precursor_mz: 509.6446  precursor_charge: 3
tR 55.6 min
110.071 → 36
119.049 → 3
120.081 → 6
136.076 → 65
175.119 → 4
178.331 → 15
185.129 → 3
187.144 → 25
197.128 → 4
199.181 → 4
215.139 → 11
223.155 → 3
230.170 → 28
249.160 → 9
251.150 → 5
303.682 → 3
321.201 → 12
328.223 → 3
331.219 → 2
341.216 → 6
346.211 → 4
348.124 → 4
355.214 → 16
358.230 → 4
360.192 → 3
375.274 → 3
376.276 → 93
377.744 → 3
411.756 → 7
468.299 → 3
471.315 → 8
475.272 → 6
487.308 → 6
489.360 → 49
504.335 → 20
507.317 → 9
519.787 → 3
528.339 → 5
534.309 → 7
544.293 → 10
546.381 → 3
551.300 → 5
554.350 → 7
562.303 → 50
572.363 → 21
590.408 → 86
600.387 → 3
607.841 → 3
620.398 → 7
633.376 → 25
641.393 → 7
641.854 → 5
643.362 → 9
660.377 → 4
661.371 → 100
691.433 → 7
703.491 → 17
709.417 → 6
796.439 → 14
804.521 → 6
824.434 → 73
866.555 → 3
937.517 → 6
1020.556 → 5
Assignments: 376.276 [y1], 489.360 [y2], 590.408 [y3], 703.491 [y4], 866.555 [y5], 331.219 [b1], 475.272 [b3], 562.303 [b4], 661.371 [b5], 824.434 [b6], 937.517 [b7], 544.293 [b4-H2O], 643.362 [b5-H2O], 1020.556 [b8-H2O], 534.309 [a4], 633.376 [a5], 796.439 [a6], 187.144 [int IT-CO], 197.128 [int IT-H2O], 215.139 [int IT], 328.223 [int ITL], 136.076 [imm. Y], 230.170 [intact tag]
Sequences that fit:
* (tmt)-TSGSVYITLK(tmt), 99%
Modifications: a TMT 6/10/11-plex tag on the N-terminus and a TMT 6/10/11-plex tag on K10 | Chemical formula: C64[13C]8H121N13[15N]2O20 | Calculated monoisotopic mass: 1525.9121 Da | Bonds covered: 8 of 9 | Protein: Signal recognition particle 14 kDa protein (SRP14, P37108) | Protein positions: 22-31 | Taxon: Homo sapiens | Residues whose order the peaks leave open: S2-G3

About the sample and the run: The sample material stems from Homo sapiens. Conditions of this sample: material: cultured cells. The digestion used trypsin. The spectra come from Orbitrap Fusion Lumos, and fragmentation was by HCD.